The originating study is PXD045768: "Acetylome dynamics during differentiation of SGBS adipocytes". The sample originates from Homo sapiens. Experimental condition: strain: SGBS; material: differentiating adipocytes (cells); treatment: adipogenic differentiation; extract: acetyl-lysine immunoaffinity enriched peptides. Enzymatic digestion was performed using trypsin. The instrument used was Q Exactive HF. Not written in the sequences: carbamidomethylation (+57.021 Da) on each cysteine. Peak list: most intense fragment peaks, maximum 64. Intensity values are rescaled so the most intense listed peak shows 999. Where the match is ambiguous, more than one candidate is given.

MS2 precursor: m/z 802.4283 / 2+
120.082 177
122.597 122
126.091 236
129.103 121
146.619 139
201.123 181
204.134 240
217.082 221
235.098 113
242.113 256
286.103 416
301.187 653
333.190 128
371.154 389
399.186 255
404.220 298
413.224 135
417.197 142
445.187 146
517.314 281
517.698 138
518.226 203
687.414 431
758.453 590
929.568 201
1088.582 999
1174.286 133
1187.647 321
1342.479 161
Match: TDSLVCK(ac)AGIIASAR - firm
Molecular formula: C67H118N20O23S | Share of listed intensity explained: 58% | Cleavages seen: 8 of 14 | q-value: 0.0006 | Organism: Homo sapiens | Measured neutral mass: 1602.842 Da | Peptide ends: one end was not made by the enzyme | Order not shown by the fragments: T1-D2, S3-L4, C6-K7, G9-I10, S13-R15
Interpreted peaks: y10 = 1088.582 | y8 = 758.453 | y7 = 687.414 | b3-H2O = 286.103 | y11 = 1187.647 | y4 = 404.220 | y5 = 517.314 | b4-H2O = 399.186 | immonium K(ac)-NH3 = 126.091 | b2 = 217.082 | internal-SL = 201.123 | b4 = 417.197 | y3 = 333.190